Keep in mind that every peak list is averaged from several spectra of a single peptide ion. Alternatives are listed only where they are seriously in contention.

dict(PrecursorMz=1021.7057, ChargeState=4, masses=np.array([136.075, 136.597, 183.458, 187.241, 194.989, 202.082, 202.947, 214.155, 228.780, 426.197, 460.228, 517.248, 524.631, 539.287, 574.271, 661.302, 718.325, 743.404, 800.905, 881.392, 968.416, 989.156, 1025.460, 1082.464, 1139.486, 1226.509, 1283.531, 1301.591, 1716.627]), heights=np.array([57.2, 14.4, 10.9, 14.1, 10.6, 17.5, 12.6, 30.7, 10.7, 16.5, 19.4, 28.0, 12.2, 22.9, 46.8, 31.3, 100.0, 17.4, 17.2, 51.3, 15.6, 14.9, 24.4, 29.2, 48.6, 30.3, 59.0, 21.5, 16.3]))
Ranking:
1. VSVSVSTSHTTISGGGSRGGGGGGYGSGGSSYGSGGGSYGSGGGGGGGR: 90%
Molecular formula: C162H251N57O68 | Calculated monoisotopic mass: 4082.7935 Da | Explained intensity: 67% | Source protein: Keratin, type II cytoskeletal 1 (KRT1, P04264) | Position in protein: 501-549 | Order not shown by the fragments: V1-Y32, G44-R49
Peak identities: 460.23 -> y6 | 517.25 -> y7 | 574.27 -> y8 | 661.30 -> y9 | 718.33 -> y10 | 881.39 -> y11 | 968.42 -> y12 | 1082.46 -> y14 | 1139.49 -> y15 | 1226.51 -> y16 | 1283.53 -> y17 | 202.08 -> internal SGG | 136.08 -> immonium Y

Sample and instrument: Species of origin: Homo sapiens. Frag. method: HCD.